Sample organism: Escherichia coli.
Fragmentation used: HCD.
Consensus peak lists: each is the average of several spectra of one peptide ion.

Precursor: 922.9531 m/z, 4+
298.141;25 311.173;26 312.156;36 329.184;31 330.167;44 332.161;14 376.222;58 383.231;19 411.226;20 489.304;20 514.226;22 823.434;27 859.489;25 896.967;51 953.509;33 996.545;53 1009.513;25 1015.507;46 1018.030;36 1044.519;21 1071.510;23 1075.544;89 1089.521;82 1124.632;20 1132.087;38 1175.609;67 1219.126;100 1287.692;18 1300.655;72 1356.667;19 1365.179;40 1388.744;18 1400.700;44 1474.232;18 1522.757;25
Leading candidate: IN(+0.98)TVESPFAEYSSLDELFQETYKHEQLITQK
ID confidence: 0.99
Molecular formula: C166H250N38O57
Organism: Escherichia coli
Peak identities: 312.156 b3-H2O; 330.167 b3; 332.161 int(SPF); 376.222 y3; 411.226 b4-H2O; 489.304 y4; 823.434 y13 2+; 859.489 y7; 896.967 y14 2+; 953.509 y15 2+; 996.545 y8; 1009.513 y16-NH3 2+; 1015.507 y25 3+; 1018.030 y16 2+; 1044.519 y26 3+; 1071.510 b10-H2O; 1075.544 y17 2+; 1089.521 b10; 1124.632 y9; 1132.087 y18 2+; 1175.609 y19 2+; 1219.126 y20 2+; 1287.692 y10; 1300.655 y21 2+; 1356.667 y22-NH3 2+; 1365.179 y22 2+; 1388.744 y11; 1400.700 y23 2+; 1474.232 y24 2+; 1522.757 y25 2+